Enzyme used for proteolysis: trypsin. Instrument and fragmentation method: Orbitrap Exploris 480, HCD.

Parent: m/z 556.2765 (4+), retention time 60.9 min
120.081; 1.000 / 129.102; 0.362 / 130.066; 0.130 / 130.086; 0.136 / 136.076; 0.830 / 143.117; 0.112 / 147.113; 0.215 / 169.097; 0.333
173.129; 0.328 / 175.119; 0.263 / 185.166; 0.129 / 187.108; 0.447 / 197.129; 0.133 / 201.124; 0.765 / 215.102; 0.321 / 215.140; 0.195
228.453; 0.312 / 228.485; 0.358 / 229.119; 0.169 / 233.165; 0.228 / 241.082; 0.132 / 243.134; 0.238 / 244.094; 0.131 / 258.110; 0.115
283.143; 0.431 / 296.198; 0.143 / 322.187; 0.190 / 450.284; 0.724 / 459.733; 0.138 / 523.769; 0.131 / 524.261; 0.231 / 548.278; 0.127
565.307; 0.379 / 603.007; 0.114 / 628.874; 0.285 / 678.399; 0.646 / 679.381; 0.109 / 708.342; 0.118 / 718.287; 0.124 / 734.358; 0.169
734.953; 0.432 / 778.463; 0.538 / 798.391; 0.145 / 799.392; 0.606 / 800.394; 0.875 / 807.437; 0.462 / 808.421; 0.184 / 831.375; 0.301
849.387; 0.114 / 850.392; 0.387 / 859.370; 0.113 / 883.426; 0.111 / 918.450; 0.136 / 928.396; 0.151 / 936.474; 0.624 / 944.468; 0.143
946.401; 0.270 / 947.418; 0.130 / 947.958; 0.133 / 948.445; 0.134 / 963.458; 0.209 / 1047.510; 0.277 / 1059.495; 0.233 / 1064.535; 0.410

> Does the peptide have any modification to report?
The answer is no.

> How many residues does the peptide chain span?
18 residues.

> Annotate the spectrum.
mz,ion
147.113,y1
450.284,y3
565.307,y4
678.399,y5
807.437,y6
936.474,y7
1064.535,y8
883.426,y14(2+)
947.958,y15(2+)
215.102,b2
708.342,b12(2+)
129.102,y1-H2O
130.086,y1-NH3
548.278,y4-NH3
459.733,y7-H2O(2+)
1047.510,y8-NH3
523.769,y8-H2O(2+)
524.261,y8-NH3(2+)
187.108,a2
120.081,immonium F

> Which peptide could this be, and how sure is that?
VDLENRCQSLQEELDFRK - 99%

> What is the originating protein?
Lamin-B2 (LMNB2, Q03252), residues 206 to 223.

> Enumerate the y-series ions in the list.
y1, y3, y4, y5, y6, y7, y8, y14 and y15.

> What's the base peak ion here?
The peak at m/z 120.081 belongs to immonium F, i.e. the immonium ion of phenylalanine.

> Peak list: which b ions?
b2 and b12.